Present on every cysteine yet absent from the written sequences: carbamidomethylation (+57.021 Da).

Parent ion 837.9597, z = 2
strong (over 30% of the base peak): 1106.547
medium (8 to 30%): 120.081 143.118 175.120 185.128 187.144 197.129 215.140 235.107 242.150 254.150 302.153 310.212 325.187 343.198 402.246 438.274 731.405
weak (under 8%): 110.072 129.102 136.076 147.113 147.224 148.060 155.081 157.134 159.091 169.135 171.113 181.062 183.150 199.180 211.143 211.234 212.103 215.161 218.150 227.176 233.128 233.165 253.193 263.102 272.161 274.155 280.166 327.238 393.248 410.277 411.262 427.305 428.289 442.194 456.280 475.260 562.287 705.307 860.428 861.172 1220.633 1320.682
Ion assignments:
y1 +R: 175.120
y3 +QV: 402.246
y6 +TLD: 731.405
y9 +PYD: 1106.547
y11 +TL: 1320.682
b2 +IA: 185.128
b3 +G: 242.150
b5 +IT: 456.280
b5-H2O: 438.274
a2: 157.134
a5: 428.289
internal-GI-CO: 143.118
internal-GI: 171.113
internal-LP-CO: 183.150
internal-IT-CO: 187.144
internal-IT-H2O: 197.129
internal-LP: 211.143
internal-IT: 215.140
internal-GIT-H2O: 254.150
internal-GIT: 272.161
internal-AGIT: 343.198
internal-PYDTLD: 705.307
imm. Y: 136.076
Sequence: IAGITLPYDTLDQVR, 99%
Formula: C75H123N19O24
Intensity explained: 66%
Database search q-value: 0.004
Protein match: NADH-ubiquinone oxidoreductase 75 kDa subunit, mitochondrial (Ndufs1, Q91VD9)
Taxon: Mus musculus
Observed mass: 1673.905 Da
Peptide ends: one end was not made by the enzyme

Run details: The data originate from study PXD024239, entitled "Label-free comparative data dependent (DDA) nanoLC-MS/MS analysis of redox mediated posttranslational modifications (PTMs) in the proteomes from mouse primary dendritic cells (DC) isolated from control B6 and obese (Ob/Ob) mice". Sampled organism(s): Mus musculus. Digestion protease: trypsin. Acquired on Q Exactive HF.